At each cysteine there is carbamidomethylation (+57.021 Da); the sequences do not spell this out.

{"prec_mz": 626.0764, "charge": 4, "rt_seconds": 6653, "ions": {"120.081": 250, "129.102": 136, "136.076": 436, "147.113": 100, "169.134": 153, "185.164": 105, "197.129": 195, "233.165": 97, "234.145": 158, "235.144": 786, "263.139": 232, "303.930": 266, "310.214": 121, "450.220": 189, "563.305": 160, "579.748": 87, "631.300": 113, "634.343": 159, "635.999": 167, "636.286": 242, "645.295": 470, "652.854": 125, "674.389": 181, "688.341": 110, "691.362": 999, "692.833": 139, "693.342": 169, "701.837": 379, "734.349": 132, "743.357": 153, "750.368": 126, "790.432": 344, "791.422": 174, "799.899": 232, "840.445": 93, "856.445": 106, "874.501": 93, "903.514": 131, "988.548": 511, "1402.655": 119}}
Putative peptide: AMESHKDEFTIIPVLVGALSESK
Est. probability: 90%
Calculated monoisotopic mass: 2500.2883 Da
Error: -4.7 ppm
Matched intensity: 55%
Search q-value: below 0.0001
Source protein: Protein MEMO1 (Memo1, Q91VH6)
Neutral mass: 2500.276 Da
Assigned peaks: 120.081 is imm F | 129.102 is y1-18 | 147.113 is y1 | 169.134 is int PV-28 | 197.129 is int PV | 234.145 is y2 | 310.214 is int IPV | 450.220 is y4 | 563.305 is y5 | 579.748 is b10-18^2 | 634.343 is y6 | 636.286 is b11-18^2 | 645.295 is b11^2 | 691.362 is y7 | 692.833 is b12-18^2 | 701.837 is b12^2 | 750.368 is b13^2 | 790.432 is y8 | 799.899 is b14^2 | 856.445 is b15^2 | 903.514 is y9

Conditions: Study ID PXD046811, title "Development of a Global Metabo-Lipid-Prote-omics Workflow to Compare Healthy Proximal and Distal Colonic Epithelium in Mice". Sample species: Mus musculus. Sample details: genotype: wild type; health: healthy. The proteins had been digested by trypsin. Instrument and fragmentation method: Q Exactive HF-X, HCD.